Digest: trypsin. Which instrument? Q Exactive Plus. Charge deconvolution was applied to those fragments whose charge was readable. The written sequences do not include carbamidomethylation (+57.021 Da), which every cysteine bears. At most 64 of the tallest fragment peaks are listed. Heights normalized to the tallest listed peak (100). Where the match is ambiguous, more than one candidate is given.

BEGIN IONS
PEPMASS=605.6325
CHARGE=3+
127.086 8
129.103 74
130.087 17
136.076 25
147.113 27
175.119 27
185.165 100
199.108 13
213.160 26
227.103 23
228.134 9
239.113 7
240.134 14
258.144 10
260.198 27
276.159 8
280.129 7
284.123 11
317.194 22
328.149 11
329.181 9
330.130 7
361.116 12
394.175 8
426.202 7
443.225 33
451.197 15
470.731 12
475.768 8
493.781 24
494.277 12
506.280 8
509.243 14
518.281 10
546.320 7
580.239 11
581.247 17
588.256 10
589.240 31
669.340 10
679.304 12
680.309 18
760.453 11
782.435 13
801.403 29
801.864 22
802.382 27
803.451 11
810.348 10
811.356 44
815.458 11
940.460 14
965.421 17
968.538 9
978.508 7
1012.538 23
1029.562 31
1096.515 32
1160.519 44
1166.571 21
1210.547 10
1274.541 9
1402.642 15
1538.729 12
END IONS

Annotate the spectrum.
147.113  y(1)
276.159  y(2)
518.281  y(4)
801.403  y(7)
1160.519  y(10)
1274.541  y(11)
1402.642  y(12)
801.864  y(14) 2+
213.160  b(2)
129.103  y(1)-H2O
130.087  y(1)-NH3
258.144  y(2)-H2O
1096.515  y(10)-CH4SO
1210.547  y(11)-CH4SO
1538.729  y(14)-CH4SO
185.165  a(2)
284.123  int(PAD)
329.181  int(AEK)
443.225  int(AEKN)

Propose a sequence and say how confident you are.
LVAEKNPDM[+15.9949]PADELEK
How sure: 0.99